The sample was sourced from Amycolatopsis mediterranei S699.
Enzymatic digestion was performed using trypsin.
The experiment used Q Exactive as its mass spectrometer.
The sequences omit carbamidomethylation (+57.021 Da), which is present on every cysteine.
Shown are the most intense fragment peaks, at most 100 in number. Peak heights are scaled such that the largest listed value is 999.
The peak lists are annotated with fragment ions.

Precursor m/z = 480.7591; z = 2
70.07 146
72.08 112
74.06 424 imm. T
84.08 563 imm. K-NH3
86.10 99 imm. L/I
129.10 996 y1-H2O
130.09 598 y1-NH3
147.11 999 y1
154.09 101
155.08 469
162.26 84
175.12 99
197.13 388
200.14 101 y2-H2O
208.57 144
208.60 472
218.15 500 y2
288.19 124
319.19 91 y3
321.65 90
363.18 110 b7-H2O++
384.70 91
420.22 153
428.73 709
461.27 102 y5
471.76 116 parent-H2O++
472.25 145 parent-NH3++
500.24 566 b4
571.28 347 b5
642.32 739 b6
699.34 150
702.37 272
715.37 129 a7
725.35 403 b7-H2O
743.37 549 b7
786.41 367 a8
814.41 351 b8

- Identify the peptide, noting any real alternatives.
  RDLDAATAK (0.99)

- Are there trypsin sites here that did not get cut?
  1 (after R1).

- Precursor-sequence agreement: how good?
  By calculation the m/z is 480.7591, which means an error of 0.0 ppm.